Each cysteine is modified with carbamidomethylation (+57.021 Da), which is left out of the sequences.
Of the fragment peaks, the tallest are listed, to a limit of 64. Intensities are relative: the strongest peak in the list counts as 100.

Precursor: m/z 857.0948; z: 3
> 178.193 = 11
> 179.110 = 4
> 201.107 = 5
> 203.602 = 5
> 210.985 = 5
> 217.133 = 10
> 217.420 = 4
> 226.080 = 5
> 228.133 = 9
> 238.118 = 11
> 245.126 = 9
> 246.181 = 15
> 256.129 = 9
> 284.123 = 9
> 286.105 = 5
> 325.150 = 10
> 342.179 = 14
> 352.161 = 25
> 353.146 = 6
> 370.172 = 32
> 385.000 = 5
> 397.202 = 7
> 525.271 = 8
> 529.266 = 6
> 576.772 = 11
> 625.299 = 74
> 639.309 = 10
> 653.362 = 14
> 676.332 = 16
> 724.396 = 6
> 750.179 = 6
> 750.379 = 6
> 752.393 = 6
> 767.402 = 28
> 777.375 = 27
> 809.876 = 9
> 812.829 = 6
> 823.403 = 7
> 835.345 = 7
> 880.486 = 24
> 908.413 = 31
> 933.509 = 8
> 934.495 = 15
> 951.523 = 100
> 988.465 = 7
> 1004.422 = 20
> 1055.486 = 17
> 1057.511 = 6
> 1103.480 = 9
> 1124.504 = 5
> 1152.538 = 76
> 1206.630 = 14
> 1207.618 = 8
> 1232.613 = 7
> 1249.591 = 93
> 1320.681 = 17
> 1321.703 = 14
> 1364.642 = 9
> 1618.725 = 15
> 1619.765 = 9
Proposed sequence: KPADLQNLAPGTNPPFMTFD(-h2o)GEVK - 75%; else KPADLQNLAPGTNPPFMTFDGE(-h2o)VK - 15%
The site of the modification is ambiguous.
From protein: Chloride intracellular channel protein 6 (CLIC6, Q96NY7)
Position in protein: 514-537
Annotated peaks (first sequence):
951.523 → b9
1249.591 → y11
1152.538 → y10
625.299 → y11²⁺
370.172 → int PGTN
908.413 → y8
767.402 → b7
777.375 → y7
880.486 → b8
1320.681 → b13
1055.486 → y9
676.332 → y6
246.181 → y2
934.495 → b9-NH3
653.362 → b6
342.179 → int PPF
1206.630 → b12
576.772 → y10²⁺
217.133 → int PF-CO
639.309 → int PADLQN
284.123 → int PAD
256.129 → y5-H2O²⁺
228.133 → int NL
245.126 → int PF
809.876 → y15²⁺
933.509 → b9-H2O
750.379 → b7-NH3
529.266 → y5
179.110 → y3-H2O²⁺

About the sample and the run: Taxon: Homo sapiens. Conditions of this sample: material: retinal pigment epithelium, organelle-enriched fraction; clinical group: no AMD (Minnesota Grading System stage 1). The digest was prepared with trypsin. Note that the instrument was Orbitrap Fusion Lumos.